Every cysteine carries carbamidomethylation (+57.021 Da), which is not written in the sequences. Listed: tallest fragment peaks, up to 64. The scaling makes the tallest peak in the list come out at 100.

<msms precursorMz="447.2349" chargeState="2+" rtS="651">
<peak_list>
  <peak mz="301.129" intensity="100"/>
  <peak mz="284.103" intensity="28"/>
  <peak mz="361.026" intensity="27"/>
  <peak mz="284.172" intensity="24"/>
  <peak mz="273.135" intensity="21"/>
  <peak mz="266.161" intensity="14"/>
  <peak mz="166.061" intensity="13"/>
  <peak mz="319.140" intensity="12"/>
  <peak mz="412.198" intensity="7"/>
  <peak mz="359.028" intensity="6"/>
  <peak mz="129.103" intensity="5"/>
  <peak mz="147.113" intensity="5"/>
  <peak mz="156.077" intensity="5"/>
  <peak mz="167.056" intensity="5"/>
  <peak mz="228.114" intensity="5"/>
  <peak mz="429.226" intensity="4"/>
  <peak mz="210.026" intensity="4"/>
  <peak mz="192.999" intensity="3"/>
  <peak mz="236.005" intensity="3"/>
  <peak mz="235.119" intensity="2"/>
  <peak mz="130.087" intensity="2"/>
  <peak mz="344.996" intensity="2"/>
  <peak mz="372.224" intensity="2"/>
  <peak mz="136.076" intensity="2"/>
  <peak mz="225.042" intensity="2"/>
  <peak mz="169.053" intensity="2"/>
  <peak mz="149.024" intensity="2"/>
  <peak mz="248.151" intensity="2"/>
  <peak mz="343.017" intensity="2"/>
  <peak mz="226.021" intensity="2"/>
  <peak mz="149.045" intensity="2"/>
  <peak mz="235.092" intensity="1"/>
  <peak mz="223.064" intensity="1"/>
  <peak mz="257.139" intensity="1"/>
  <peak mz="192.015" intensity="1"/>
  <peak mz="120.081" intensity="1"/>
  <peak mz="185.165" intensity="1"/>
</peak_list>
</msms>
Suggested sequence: HPTWPQK
Estimated confidence: 85%
Chemical formula: C42H60N12O10
Error: -0.3 ppm
Explained intensity: 5%
Bond coverage: 3 of 6
Organism: Homo sapiens
Observed mass: 892.455 Da
Order taken from the database: H1-P2, T3-W4, P5-Q6
Peak identities: y1-H2O (129.103), y1-NH3 (130.087), y1 (147.113), b2 (235.119), y3 (372.224)

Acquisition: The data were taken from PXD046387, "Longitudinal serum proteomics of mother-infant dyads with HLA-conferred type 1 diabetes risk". Taxon: Homo sapiens. Sample conditions: material: serum; clinical group: HLA-conferred type 1 diabetes risk. For digestion, trypsin was used. Instrument: Q Exactive HF (fragmentation by HCD).